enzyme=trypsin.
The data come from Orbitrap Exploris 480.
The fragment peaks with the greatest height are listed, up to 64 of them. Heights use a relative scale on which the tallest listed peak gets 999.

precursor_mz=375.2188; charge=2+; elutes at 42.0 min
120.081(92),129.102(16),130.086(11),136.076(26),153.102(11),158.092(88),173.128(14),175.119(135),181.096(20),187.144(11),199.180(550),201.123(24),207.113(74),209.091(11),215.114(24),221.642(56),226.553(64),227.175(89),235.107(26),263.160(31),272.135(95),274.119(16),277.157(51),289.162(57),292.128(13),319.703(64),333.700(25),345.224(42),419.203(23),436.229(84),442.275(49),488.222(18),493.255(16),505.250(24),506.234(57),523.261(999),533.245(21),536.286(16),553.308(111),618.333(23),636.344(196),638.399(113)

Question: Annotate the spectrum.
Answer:
| m/z | ion |
|---|---|
| 120.081 | immonium F |
| 158.092 | y1-NH3 |
| 173.128 | internal-IS-CO |
| 175.119 | y1 |
| 199.180 | a2 |
| 201.123 | internal-IS |
| 207.113 | internal-SF-CO |
| 215.114 | y2-NH3 |
| 227.175 | b2 |
| 235.107 | internal-SF |
| 272.135 | y3-NH3 |
| 274.119 | internal-SFG-H2O |
| 289.162 | y3 |
| 292.128 | internal-SFG |
| 419.203 | y4-NH3 |
| 436.229 | y4 |
| 505.250 | y5-H2O |
| 506.234 | y5-NH3 |
| 523.261 | y5 |
| 618.333 | y6-H2O |
| 636.344 | y6 |

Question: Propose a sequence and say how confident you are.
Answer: IISFGGR
Confidence: near certain

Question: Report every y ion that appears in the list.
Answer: y1, y3, y4, y5 and y6.